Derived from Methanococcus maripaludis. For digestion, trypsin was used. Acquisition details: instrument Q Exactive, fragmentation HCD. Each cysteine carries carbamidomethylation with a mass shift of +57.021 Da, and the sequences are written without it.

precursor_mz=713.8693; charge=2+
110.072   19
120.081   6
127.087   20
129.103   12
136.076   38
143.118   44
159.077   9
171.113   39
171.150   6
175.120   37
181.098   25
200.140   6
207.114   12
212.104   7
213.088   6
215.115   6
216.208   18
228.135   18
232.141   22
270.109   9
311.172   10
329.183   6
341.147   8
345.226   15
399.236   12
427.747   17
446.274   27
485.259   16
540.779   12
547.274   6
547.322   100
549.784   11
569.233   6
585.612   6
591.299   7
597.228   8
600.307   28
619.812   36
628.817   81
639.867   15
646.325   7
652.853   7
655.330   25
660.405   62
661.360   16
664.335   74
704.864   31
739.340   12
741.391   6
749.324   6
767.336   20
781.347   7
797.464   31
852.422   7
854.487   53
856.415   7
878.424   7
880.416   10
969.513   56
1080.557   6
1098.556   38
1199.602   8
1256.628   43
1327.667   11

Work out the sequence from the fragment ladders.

At charge 2+, a precursor m/z of 713.8693 gives a neutral mass of 1425.724 Da.

y ladder (C-terminus first), start = water + proton (19.018):
y1 175.120: +156.102 = R
y2 232.141: +57.021 = G
y3 345.226: +113.085 = L/I
y4 446.274: +101.048 = T
y5 547.322: +101.048 = T
y6 660.405: +113.083 = L/I
y7 797.464: +137.059 = H
y8 854.487: +57.023 = G
y9 969.513: +115.026 = D
y10 1098.556: +129.043 = E
y11 1199.602: +101.046 = T
y12 1256.628: +57.026 = G
y13 1327.667: +71.039 = A
Final y -> MH+: 99.06 = V

b series from the N-terminal end, starting value H+ (1.007):
b2 171.113: +170.106 = possibly A + V, or G + L/I (order not shown)
b3 228.135: +57.022 = G
b4 329.183: +101.048 = T
b ion 767.336: +438.153 = unidentified residues
b ion 880.416: +113.080 = L/I

The peptide comes out as VAGTEDGHITTLGR, calculated mass 1425.721 Da. Note that the steps do not separate L from I.

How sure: 99%
Explained peaks: 110.072 [Imm-H], 143.118 [a2], 159.077 [internal-GT], 171.113 [b2], 175.120 [y1], 200.140 [a3], 215.115 [y2-NH3], 228.135 [b3], 232.141 [y2], 311.172 [b4-H2O], 329.183 [b4], 345.226 [y3], 399.236 [y7(2+)], 427.747 [y8(2+)], 446.274 [y4], 485.259 [y9(2+)], 540.779 [y10-H2O(2+)], 547.322 [y5], 549.784 [y10(2+)], 591.299 [y11-H2O(2+)], 600.307 [y11(2+)], 619.812 [y12-H2O(2+)], 628.817 [y12(2+)], 655.330 [y13-H2O(2+)], 660.405 [y6], 664.335 [y13(2+)], 704.864 [precursor-H2O(2+)], 739.340 [a8], 749.324 [b8-H2O], 767.336 [b8], 797.464 [y7], 852.422 [a9], 854.487 [y8], 880.416 [b9], 969.513 [y9], 1080.557 [y10-H2O], 1098.556 [y10], 1199.602 [y11], 1256.628 [y12], 1327.667 [y13]